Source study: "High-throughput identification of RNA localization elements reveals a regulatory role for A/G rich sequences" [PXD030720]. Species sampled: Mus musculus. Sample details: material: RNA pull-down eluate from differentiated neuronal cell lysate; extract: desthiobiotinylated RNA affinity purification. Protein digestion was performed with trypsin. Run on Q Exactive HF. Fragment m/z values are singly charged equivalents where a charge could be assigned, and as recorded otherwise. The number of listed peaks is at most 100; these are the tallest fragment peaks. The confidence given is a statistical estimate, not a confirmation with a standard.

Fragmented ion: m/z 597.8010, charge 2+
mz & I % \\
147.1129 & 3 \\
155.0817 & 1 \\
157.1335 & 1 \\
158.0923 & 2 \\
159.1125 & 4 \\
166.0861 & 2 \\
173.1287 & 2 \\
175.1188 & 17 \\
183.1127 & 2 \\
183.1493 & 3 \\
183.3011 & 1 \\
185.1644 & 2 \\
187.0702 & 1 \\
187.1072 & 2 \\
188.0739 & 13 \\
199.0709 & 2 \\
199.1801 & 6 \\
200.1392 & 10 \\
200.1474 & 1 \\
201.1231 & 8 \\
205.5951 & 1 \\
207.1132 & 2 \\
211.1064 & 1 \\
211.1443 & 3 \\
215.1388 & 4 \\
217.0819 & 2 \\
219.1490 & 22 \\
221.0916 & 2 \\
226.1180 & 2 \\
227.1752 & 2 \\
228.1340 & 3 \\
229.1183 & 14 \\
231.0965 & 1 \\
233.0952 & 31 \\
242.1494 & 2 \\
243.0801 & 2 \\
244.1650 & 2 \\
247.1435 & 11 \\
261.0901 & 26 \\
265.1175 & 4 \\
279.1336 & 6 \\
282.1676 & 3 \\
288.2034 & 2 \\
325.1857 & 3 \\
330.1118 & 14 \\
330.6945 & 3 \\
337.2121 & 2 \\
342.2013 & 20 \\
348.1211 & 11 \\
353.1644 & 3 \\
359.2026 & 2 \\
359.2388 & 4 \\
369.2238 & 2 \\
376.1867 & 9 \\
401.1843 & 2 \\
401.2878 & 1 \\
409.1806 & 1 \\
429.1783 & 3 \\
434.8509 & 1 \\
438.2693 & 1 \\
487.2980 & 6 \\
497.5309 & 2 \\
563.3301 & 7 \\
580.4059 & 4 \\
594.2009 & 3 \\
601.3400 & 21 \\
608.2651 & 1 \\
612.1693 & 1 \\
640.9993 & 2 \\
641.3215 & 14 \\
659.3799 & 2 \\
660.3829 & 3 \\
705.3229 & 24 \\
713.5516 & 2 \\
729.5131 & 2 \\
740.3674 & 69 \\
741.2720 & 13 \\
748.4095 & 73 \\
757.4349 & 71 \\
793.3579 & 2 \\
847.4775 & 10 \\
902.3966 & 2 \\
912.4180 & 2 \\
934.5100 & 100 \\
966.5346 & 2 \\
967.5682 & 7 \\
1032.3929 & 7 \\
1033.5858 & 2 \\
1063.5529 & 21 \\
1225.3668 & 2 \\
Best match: MESVFNQAIR
Confidence: near certain
Modifications: none; Chemical formula: C51H83N15O16S; Precursor error: +1.0 ppm; Intensity explained: 49%; Backbone bonds with an ion: 9 of 9; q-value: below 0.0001; Protein match: Cytoplasmic FMR1-interacting protein 2 (Cyfip2, Q5SQX6); Residues: 467-476; Taxon: Mus musculus; Order not fixed by the main ion series: none
What each peak is: y8 (934.51), y6 (748.41), a2 (233.10), b2 (261.09), internal VF-CO (219.15), y9 (1063.55), y5 (601.34), y1 (175.12), b3-H2O (330.11), b3 (348.12), internal VF (247.14), y7 (847.48), y4 (487.30), y3 (359.24), internal SV-CO (159.11), b4-H2O (429.18), y2 (288.20), internal SV (187.11), internal ES-H2O (199.07), y1-NH3 (158.09), internal ES (217.08), b2-H2O (243.08)